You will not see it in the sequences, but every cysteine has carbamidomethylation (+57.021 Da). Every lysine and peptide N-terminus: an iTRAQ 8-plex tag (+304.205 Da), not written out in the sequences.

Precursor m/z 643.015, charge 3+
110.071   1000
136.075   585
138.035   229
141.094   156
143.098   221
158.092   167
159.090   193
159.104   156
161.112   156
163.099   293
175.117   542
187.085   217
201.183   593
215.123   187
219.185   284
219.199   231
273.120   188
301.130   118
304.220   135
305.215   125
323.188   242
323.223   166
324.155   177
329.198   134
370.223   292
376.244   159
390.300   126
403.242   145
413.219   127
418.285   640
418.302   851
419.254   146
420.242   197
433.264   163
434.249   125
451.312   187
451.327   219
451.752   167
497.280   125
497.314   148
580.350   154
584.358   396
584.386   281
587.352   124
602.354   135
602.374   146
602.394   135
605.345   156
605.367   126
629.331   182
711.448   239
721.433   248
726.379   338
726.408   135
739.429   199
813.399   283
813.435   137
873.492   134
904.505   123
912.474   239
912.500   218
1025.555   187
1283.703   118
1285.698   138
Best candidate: LPSHYLVSPPEIDR, 99%
PTMs: only the fixed ones
Elemental formula: C81[13C]7H139N22[15N]O25
Backbone bonds with an ion: 9 of 13
What each peak is:
110.071   1000 (imm(H))
136.075   585 (imm(Y))
138.035   229 (?)
141.094   156 (?)
143.098   221 (?)
158.092   167 (y1-NH3)
159.090   193 (?)
159.104   156 (?)
161.112   156 (?)
163.099   293 (?)
175.117   542 (y1)
187.085   217 (?)
201.183   593 (?)
215.123   187 (?)
219.185   284 (?)
219.199   231 (?)
273.120   188 (y2-NH3)
301.130   118 (?)
304.220   135 (?)
305.215   125 (?)
323.188   242 (?)
323.223   166 (?)
324.155   177 (int. PPE)
329.198   134 (?)
370.223   292 (b4 2+)
376.244   159 (?)
390.300   126 (a1)
403.242   145 (?)
413.219   127 (?)
418.285   640 (?)
418.302   851 (b1)
419.254   146 (?)
420.242   197 (?)
433.264   163 (?)
434.249   125 (?)
451.312   187 (?)
451.327   219 (?)
451.752   167 (b5 2+)
497.280   125 (?)
497.314   148 (?)
580.350   154 (?)
584.358   396 (b3-H2O)
584.386   281 (?)
587.352   124 (?)
602.354   135 (?)
602.374   146 (b3)
602.394   135 (?)
605.345   156 (?)
605.367   126 (?)
629.331   182 (y5)
711.448   239 (?)
721.433   248 (b4-H2O)
726.379   338 (y6)
726.408   135 (?)
739.429   199 (b4)
813.399   283 (y7)
813.435   137 (?)
873.492   134 (?)
904.505   123 (?)
912.474   239 (y8)
912.500   218 (?)
1025.555   187 (y9)
1283.703   118 (?)
1285.698   138 (?)

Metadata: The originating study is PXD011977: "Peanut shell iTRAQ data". The specimen is from Arachis hypogaea. Digestion enzyme: trypsin. Acquisition instrument: TripleTOF 5600.